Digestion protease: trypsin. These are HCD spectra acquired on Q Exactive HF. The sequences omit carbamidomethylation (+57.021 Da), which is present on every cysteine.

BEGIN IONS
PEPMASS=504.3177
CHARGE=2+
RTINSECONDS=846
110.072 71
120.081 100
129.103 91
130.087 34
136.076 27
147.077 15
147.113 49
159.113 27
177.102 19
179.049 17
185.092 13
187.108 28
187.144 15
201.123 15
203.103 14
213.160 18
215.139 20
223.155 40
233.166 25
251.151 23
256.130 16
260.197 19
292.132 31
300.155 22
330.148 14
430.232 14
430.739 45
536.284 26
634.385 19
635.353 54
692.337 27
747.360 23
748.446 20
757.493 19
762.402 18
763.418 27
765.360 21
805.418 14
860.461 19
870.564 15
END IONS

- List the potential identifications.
  HIEGVVILK
Match confidence: secure, 99%

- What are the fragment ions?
  - 147.11: y1
- 260.20: y2
- 870.56: y8
- 251.15: b2
- 536.28: b5
- 635.35: b6
- 129.10: y1-H2O
- 130.09: y1-NH3
- 223.16: a2
- 300.16: int(IEG)
- 110.07: imm(H)

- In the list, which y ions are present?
  y1, y2 and y8.

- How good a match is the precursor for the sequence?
  Theoretical m/z 504.3160; mass error +3.3 ppm.

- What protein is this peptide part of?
  26S proteasome regulatory subunit RPN1 (RPN1, P38764), residues 976 to 984.